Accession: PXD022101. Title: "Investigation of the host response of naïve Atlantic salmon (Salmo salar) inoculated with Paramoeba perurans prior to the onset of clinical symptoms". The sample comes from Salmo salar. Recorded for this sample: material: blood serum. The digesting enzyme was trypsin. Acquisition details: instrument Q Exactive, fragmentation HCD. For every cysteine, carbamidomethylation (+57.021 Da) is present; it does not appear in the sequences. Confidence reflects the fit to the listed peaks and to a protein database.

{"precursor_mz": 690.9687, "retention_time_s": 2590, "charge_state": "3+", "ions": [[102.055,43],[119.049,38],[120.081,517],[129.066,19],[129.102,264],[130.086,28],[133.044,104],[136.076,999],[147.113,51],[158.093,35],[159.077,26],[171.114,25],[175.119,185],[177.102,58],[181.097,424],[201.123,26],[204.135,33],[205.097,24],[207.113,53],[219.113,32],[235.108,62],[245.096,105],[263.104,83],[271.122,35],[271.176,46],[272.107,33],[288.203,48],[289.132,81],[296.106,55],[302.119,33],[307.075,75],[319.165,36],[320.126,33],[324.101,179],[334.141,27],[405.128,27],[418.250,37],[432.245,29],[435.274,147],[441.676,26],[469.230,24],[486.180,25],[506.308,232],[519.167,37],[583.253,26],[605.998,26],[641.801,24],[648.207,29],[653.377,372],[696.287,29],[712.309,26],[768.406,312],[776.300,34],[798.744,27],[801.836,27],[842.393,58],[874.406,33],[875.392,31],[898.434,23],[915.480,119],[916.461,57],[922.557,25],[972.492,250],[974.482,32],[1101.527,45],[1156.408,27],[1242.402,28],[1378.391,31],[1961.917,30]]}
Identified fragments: 102.055: E immonium | 120.081: F immonium | 133.044: C(cam) immonium | 136.076: Y immonium | 158.093: y1-NH3 | 175.119: y1 | 177.102: internal-GF-CO | 205.097: internal-GF | 219.113: internal-FA | 235.108: internal-FD-CO | 245.096: internal-PM(+15.99) | 263.104: internal-FD | 271.176: y2-NH3 | 288.203: y2 | 289.132: internal-CK | 296.106: a2 | 320.126: internal-GFD | 324.101: b2 | 334.141: internal-EGF | 405.128: internal-PM(+15.99)C | 418.250: y3-NH3 | 435.274: y3 | 506.308: y4 | 519.167: internal-PM(+15.99)CN | 648.207: internal-PM(+15.99)CNE | 653.377: y5 | 696.287: b5 | 768.406: y6 | 801.836: y13-NH3(2+) | 874.406: y14(2+) | 898.434: y7-NH3 | 915.480: y7 | 972.492: y8 | 1101.527: y9 | 1156.408: b9
Top hit: YCKPM(+15.99)CNEGFDFAFLR
Chance of being right: 0.99
Other contenders: none close
Formula: C92H131N23O26S3
Explained intensity: 72%
Backbone bonds with an ion: 11 of 15
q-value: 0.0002
Observed mass: 2069.884 Da
Order not shown by the fragments: Y1-C2, K3-M5, C6-N7